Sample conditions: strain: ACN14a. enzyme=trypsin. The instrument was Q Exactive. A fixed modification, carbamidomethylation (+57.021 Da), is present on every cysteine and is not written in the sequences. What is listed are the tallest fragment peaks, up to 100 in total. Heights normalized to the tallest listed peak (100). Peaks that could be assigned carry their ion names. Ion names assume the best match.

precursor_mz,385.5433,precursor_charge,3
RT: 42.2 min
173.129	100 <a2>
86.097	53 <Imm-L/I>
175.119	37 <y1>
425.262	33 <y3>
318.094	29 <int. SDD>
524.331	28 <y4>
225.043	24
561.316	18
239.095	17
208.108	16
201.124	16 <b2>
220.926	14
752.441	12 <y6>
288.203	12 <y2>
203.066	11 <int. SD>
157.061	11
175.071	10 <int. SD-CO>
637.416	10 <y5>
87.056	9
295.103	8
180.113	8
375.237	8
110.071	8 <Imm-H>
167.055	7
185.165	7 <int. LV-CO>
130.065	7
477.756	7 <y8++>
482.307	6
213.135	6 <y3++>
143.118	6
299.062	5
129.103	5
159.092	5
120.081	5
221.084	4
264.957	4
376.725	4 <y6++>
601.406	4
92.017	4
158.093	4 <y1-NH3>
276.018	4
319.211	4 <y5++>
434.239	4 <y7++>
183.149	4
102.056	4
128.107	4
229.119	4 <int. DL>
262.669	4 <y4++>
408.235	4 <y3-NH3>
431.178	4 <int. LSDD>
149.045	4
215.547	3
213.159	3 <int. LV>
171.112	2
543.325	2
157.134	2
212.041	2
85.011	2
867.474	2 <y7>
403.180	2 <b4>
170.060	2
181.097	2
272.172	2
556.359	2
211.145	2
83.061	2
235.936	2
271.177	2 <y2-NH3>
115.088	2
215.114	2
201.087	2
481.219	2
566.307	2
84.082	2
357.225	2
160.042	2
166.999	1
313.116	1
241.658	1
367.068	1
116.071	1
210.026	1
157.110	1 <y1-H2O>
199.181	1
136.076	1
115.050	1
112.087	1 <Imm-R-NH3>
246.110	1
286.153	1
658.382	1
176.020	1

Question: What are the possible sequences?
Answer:
#1 SLSDDLVHLR (secure, 99%)

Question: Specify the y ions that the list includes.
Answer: y1, y2, y3, y4, y5, y6, y7 and y8.